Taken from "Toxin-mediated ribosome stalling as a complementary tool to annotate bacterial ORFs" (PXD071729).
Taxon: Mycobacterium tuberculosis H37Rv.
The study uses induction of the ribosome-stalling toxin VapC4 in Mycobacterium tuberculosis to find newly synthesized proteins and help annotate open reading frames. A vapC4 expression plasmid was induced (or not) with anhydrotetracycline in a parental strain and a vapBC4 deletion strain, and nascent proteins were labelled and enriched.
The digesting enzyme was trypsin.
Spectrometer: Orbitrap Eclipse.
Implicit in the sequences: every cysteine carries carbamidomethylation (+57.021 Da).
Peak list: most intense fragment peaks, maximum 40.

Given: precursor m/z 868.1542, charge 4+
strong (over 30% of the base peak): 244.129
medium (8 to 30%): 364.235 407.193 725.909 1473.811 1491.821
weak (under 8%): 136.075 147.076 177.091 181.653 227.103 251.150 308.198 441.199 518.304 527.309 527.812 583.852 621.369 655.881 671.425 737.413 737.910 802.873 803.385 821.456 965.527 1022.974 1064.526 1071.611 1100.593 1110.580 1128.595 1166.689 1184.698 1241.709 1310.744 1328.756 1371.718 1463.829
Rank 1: LGADEAVHDM(ox)LGVTPDLDPITTLCEHEEYGR (uncertain)
Measured neutral mass: 3468.588 Da
Assignments: [(136.075, "imm. Y"), (802.873, "y13++"), (1022.974, "y17++")]